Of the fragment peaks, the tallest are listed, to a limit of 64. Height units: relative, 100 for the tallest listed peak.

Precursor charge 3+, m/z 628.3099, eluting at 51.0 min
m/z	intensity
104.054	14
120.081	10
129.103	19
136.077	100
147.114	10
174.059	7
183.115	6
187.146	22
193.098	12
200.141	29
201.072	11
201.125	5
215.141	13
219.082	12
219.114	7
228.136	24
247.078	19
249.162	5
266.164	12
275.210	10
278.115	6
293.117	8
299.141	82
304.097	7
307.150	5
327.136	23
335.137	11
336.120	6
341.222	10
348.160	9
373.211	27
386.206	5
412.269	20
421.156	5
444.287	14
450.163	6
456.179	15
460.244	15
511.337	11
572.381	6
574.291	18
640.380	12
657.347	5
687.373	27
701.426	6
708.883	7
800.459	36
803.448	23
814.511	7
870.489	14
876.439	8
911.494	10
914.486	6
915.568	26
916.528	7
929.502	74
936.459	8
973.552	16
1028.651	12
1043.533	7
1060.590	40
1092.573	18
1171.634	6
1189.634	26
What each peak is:
mz,ion
136.077,immonium Y
1060.590,y9
1189.634,y10
803.448,y6
412.269,y3
247.078,b2
129.103,y1-18
973.552,y8
104.054,immonium M
640.380,y5
219.082,a2
511.337,y4
335.137,int(GYN)
275.210,y2
147.114,y1
876.439,y15^2
304.097,b3
916.528,y7
708.883,y12^2
1171.634,y10-18
336.120,int(DGY)
450.163,int(DGYN)
Shortlist:
- MDGYNLESGLYEVHKK: almost certain
Chemical formula: C83H127N21O27S
Monoisotopic mass: 1881.8931 Da
Mass error: +7.8 ppm
Bond coverage: 14 of 15
Neutral mass: 1881.908 Da
Order not shown by the fragments: N5-L6

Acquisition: Protease: trypsin. Fragmentation by HCD; spectra measured on Orbitrap Fusion Lumos.